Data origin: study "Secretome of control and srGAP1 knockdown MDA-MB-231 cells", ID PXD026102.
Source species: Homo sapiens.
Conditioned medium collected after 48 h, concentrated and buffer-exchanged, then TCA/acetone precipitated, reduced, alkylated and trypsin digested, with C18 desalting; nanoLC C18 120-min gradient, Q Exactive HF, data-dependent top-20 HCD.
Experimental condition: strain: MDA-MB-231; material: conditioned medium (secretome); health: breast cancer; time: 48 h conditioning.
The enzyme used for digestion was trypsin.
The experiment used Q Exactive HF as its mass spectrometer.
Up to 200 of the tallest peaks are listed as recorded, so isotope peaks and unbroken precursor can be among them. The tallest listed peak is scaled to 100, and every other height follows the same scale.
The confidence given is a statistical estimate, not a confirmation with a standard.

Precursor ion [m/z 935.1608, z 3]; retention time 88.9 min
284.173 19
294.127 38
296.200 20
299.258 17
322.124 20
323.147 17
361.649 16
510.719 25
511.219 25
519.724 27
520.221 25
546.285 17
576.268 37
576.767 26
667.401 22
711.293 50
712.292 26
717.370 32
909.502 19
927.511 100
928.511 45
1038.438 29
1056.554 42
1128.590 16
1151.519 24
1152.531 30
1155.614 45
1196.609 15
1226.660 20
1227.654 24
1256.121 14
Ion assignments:
y2 +HK: 284.173
y6: 717.370
y8 +PL: 927.511
y9 +E: 1056.554
y10 +V: 1155.614
y11 +A: 1226.660
b2 +(+43.01)-MF: 322.124
b5 +QNF: 711.293
b8 +PTE: 1038.438
b9 +L: 1151.519
y8-H2O: 909.502
a2: 294.127
int(PTELLL): 667.401
b5 isotope: 712.292
y8 isotope: 928.511
b9 isotope: 1152.531
y11 isotope: 1227.654
Ranking: {"(+43.01)-MFQNFPTELLLSLAVEPLTANFHK": "40%"}